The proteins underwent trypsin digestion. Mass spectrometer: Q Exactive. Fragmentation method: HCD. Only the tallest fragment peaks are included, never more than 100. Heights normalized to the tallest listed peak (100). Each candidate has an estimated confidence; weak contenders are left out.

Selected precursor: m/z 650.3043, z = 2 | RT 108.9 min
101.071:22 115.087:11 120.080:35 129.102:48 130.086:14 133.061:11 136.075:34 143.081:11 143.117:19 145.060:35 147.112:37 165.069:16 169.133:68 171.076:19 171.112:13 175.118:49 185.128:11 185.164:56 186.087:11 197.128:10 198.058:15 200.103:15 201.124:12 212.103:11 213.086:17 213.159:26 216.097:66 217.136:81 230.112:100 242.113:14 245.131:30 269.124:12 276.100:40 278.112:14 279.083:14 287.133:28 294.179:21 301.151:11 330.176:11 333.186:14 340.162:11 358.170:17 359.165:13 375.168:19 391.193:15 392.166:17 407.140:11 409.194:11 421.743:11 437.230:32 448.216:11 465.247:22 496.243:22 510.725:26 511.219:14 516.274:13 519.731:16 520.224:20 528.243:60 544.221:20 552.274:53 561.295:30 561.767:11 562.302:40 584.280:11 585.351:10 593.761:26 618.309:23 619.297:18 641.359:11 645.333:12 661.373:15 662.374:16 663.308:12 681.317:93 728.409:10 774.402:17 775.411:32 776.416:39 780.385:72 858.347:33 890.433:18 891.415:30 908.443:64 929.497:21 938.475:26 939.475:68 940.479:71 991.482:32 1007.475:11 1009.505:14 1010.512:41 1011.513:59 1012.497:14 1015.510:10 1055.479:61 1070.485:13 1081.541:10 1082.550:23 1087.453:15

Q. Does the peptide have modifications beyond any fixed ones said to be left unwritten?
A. Yes, this peptide has oxidation on M3.

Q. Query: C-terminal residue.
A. Lysine, written K.

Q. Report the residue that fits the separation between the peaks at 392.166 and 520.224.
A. A residue mass of 128.059, that of glutamine (Q), matches the observed gap of 128.058.

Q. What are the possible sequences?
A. LMM[+15.9949]QVESGNFK
Chance of being right: 99%

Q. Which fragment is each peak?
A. {"681.317": "y6", "217.136": "a2", "780.385": "y7", "908.443": "y8", "1055.479": "y9", "528.243": "y9^2", "552.274": "y5", "129.102": "y1-H2O", "147.112": "y1", "120.080": "imm. F", "991.482": "y9-CH4SO", "891.415": "y8-NH3", "245.131": "b2", "593.761": "y10^2", "618.309": "precursor-CH4SO^2", "101.071": "imm. Q", "496.243": "y9-CH4SO^2", "465.247": "y4", "294.179": "y2", "520.224": "b4", "375.168": "internal M[+15.9949]QV", "890.433": "y8-H2O", "619.297": "b5", "392.166": "b3", "519.731": "y9-NH3^2", "391.193": "y3-NH3", "130.086": "y1-NH3", "663.308": "y6-H2O", "448.216": "y4-NH3", "407.140": "internal MM[+15.9949]Q", "561.767": "y10-CH4SO^2"}

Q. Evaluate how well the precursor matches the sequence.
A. Compared with the calculated m/z (650.3072), the error amounts to -4.5 ppm.

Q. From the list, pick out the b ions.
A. b2, b3, b4 and b5.